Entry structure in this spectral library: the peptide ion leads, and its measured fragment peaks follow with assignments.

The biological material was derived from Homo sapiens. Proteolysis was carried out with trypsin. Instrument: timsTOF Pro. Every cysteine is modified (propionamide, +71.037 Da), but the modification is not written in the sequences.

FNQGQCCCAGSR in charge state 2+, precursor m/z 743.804
217.10  0.10, 262.12  0.09 b2, 319.17  0.31 y3, 373.15  0.24 b3-NH3,
390.17  0.26 b3, 390.21  0.18 y4, 391.21  0.14, 447.20  0.10 b4,
464.23  0.10, 471.17  0.08, 520.71  0.13 y8^2+, 541.20  0.13,
547.24  0.09 y5-NH3, 558.23  0.09 b5-NH3, 558.24  0.13, 564.26  0.36 y5,
566.26  0.14, 575.26  0.27 b5, 604.24  0.17 y10-H2O^2+, 604.74  0.28 y10-NH3^2+,
613.25  0.46 y10^2+, 653.25  0.11, 670.27  0.11 y11^2+, 670.77  0.12 y11^2+ 13C,
671.28  0.14 y11^2+ 13C2, 726.28  0.17, 727.27  0.17, 734.80  0.12 precursor-H2O^2+,
735.79  0.31, 738.30  0.76 y6, 749.30  0.16 b6, 829.46  0.21,
912.35  0.93 y7, 951.33  0.09, 1040.41  0.38 y8, 1080.41  0.10 y9-NH3,
1097.42  1.00 y9, 1207.47  0.08 y10-H2O, 1225.48  0.28 y10, 1350.49  0.13
Chance of being right: 0.99

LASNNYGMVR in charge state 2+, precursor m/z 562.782
335.70  0.05, 356.20  0.04, 405.23  0.04 y3, 437.21  0.15,
453.70  0.05, 460.26  0.05, 462.25  0.22 y4, 463.25  0.09,
470.76  0.05, 523.62  0.04, 524.29  0.04, 526.31  0.07,
549.25  0.05, 553.80  0.07, 554.28  0.05, 573.34  0.09,
608.39  0.04, 622.29  0.05, 625.31  0.20 y5, 625.38  0.05,
647.35  0.05, 650.88  0.06, 653.37  0.06, 670.39  1.00,
686.91  0.05, 699.87  0.07, 722.34  0.07 y6-NH3, 727.41  0.08,
739.36  0.10 y6, 740.36  0.09, 753.44  0.04, 771.43  0.19,
819.33  0.06, 836.38  0.07 y7-NH3, 842.47  0.08, 853.40  0.16 y7,
874.46  0.06, 925.41  0.04, 940.43  0.46 y8, 1011.47  0.17 y9
Chance of being right: 0.99

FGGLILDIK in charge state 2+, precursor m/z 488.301
228.13  0.10 GGL internal, 260.20  0.16 y2, 262.12  0.18 b3, 284.18  0.09,
313.23  0.14, 325.15  0.06, 341.22  0.14 GGLI internal, 342.20  0.26 ILD internal,
343.17  0.06, 347.21  0.20 a4, 375.20  0.05 b4, 375.22  0.27 y3,
388.19  0.04, 399.23  0.11, 411.81  0.08, 426.31  0.06,
428.25  0.10, 438.24  0.08, 454.30  0.09, 455.29  0.14 LILD internal,
456.26  0.04, 504.28  0.27, 512.31  0.15, 524.31  0.04,
541.33  0.06, 569.33  0.33, 573.34  0.13, 601.39  0.54 y5,
603.31  0.05, 619.32  0.16, 625.40  0.04, 649.33  0.08,
667.34  0.82, 686.42  0.08, 714.48  0.23 y6, 722.35  0.08,
771.50  0.52 y7, 828.52  1.00 y8, 838.51  0.04, 865.42  0.18
Chance of being right: 0.99